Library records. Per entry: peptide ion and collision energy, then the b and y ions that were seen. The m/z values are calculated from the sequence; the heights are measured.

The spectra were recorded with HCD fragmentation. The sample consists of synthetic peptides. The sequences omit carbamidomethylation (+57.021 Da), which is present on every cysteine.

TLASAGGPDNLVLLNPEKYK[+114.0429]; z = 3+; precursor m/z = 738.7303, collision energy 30
131.081=4(y(1)++) 215.139=73(b(2)+) 261.156=21(y(1)+) 286.176=18(b(3)+) 373.208=6(b(4)+) 389.708=19(y(5)++) 424.219=22(y(2)+) 446.730=6(y(6)++) 552.314=16(y(3)+) 681.357=9(y(4)+)
778.409=100(y(5)+) 828.951=12(y(13)++) 884.411=12(b(10)+) 885.973=19(y(15)++) 892.452=56(y(6)+) 921.491=13(y(16)++) 965.007=16(y(17)++) 997.495=16(b(11)+) 1000.526=22(y(18)++) 1005.536=28(y(7)+)
1096.563=13(b(12)+) 1118.620=33(y(8)+) 1217.689=20(y(9)+)

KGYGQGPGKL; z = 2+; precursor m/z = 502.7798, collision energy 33
132.102=29(y(1)+) 186.124=67(b(2)+) 260.197=42(y(2)+) 296.148=8(b(6)++) 317.218=17(y(3)+) 349.187=25(b(3)+) 406.208=12(b(4)+) 414.271=38(y(4)+) 437.233=25(b(9)++) 471.293=54(y(5)+)
534.267=29(b(5)+) 591.289=63(b(6)+) 656.373=33(y(7)+) 688.341=17(b(7)+) 745.363=100(b(8)+) 819.436=25(y(8)+) 873.458=21(b(9)+) 876.457=87(y(9)+)

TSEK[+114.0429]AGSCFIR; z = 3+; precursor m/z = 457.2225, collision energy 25
175.119=23(y(1)+) 189.087=53(b(2)+) 218.139=3(y(3)++) 280.637=6(b(4)++) 288.203=34(y(2)+) 298.155=27(y(4)++) 316.156=7(b(5)++) 318.130=2(b(3)+) 341.671=18(y(5)++) 344.667=4(b(6)++)
370.181=9(y(6)++) 388.183=5(b(7)++) 405.700=4(y(7)++) 435.271=97(y(3)+) 526.769=65(y(8)++) 560.267=9(b(4)+) 591.290=40(y(9)++) 595.302=83(y(4)+) 598.274=1(b(10)++) 631.305=11(b(5)+)
634.806=54(y(10)++) 682.334=44(y(5)+) 688.326=9(b(6)+) 739.356=100(y(6)+) 775.358=6(b(7)+) 810.393=76(y(7)+) 935.389=2(b(8)+) 1052.531=3(y(8)+)

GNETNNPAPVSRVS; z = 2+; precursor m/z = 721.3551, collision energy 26
172.072=8(b(2)+) 205.118=1(y(2)+) 301.114=10(b(3)+) 361.219=7(y(3)+) 402.162=8(b(4)+) 406.735=3(y(8)++) 448.251=26(y(4)+) 463.756=2(y(9)++) 516.205=5(b(5)+) 547.320=3(y(5)+)
571.302=5(y(11)++) 619.300=6(b(12)++) 630.248=21(b(6)+) 635.823=5(y(12)++) 644.373=89(y(6)+) 668.834=17(b(13)++) 715.410=12(y(7)+) 727.301=2(b(7)+) 798.338=11(b(8)+) 812.462=100(y(8)+)
926.505=18(y(9)+) 994.459=4(b(10)+) 1040.548=11(y(10)+) 1141.596=7(y(11)+)

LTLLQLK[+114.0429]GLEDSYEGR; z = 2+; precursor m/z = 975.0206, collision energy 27
175.119=4(y(1)+) 215.139=7(b(2)+) 232.140=11(y(2)+) 328.223=13(b(3)+) 361.183=6(y(3)+) 441.307=10(b(4)+) 524.246=4(y(4)+) 569.366=14(b(5)+) 611.278=19(y(5)+) 634.299=4(y(10)++)
682.450=15(b(6)+) 726.305=14(y(6)+) 754.871=8(y(12)++) 811.413=19(y(13)++) 855.348=26(y(7)+) 867.955=13(y(14)++) 918.479=13(y(15)++) 924.588=25(b(7)+) 968.432=15(y(8)+) 1025.453=100(y(9)+)
1094.693=7(b(9)+) 1267.591=54(y(10)+) 1380.675=37(y(11)+) 1508.734=17(y(12)+) 1621.818=5(y(13)+)

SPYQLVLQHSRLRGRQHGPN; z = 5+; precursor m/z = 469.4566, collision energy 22
133.061=5(y(1)+) 185.092=5(b(2)+) 348.155=2(b(3)+) 472.256=3(y(12)+++) 476.214=19(b(4)+) 514.942=14(y(13)+++) 552.636=100(y(14)+++) 585.659=32(y(15)+++) 589.298=22(b(5)+) 623.354=18(y(16)+++)
666.040=2(y(17)+++) 688.366=2(b(6)+) 720.395=1(y(18)+++)

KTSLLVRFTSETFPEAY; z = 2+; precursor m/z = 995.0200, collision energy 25
182.081=3(y(1)+) 230.150=3(b(2)+) 253.118=3(y(2)+) 317.182=1(b(3)+) 430.266=2(b(4)+) 479.214=100(y(4)+) 543.350=3(b(5)+) 626.282=13(y(5)+) 642.419=2(b(6)+) 682.383=5(b(12)++)
727.330=3(y(6)+) 755.917=21(b(13)++) 798.520=3(b(7)+) 804.443=8(b(14)++) 868.965=26(b(15)++) 904.483=55(b(16)++) 943.404=3(y(8)+) 945.588=2(b(8)+) 1046.636=5(b(9)+) 1262.710=6(b(11)+)
1347.622=2(y(11)+) 1363.758=5(b(12)+) 1510.826=13(b(13)+)

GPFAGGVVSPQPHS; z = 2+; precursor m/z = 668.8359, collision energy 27
155.081=58(b(2)+) 243.109=7(y(2)+) 302.150=87(b(3)+) 340.162=91(y(3)+) 373.187=58(b(4)+) 430.208=24(b(5)+) 468.220=4(y(4)+) 487.230=22(b(6)+) 518.265=1(y(11)++) 565.273=69(y(5)+)
586.298=43(b(7)+) 591.799=2(y(12)++) 616.315=8(b(13)++) 640.325=13(y(13)++) 652.305=83(y(6)+) 685.367=27(b(8)+) 751.373=81(y(7)+) 772.399=11(b(9)+) 850.442=18(y(8)+) 907.463=39(y(9)+)
964.485=100(y(10)+) 997.510=10(b(11)+) 1035.522=48(y(11)+) 1182.590=18(y(12)+)